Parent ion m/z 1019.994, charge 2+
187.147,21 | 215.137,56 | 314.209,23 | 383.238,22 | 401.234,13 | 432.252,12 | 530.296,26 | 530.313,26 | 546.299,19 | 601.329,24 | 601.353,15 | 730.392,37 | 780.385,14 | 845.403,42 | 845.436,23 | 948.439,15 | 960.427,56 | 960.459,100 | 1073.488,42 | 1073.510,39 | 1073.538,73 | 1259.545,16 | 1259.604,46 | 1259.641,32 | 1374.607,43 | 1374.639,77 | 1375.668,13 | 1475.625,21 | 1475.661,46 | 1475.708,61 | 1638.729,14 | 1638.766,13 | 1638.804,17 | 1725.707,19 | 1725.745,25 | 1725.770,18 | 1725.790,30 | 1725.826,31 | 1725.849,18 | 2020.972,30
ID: TLVSYTDWLDDEAGNLAR
Confidence: confident
Modified residues: none; Cleavages seen: 12 of 17; Protein match: Phospholipid-transporting ATPase (D915_003458, A0A4E0RFL8); Organism: Fasciola hepatica; Precursor neutral mass: 2037.973 Da
What each peak is: 960.46 = y17-18^2, 1374.64 = y12, 215.14 = b2, 960.43 = y9, 1259.60 = y11, 1475.66 = y13, 845.40 = y8, 1073.51 = y10, 730.39 = y7, 530.30 = y5, 314.21 = b3, 187.15 = a2, 546.30 = b5-18, 1725.77 = y15, 601.35 = y6, 948.44 = b8-18, 780.39 = b7, 1638.73 = y14, 401.23 = b4

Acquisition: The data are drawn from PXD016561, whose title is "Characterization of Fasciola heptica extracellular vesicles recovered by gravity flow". Organism(s): Fasciola hepatica. Sample conditions: material: extracellular vesicles from excretory-secretory products; time: adult stage, 5 h culture; extract: gravity flow dialysis isolation. Proteins were subjected to digestion with trypsin.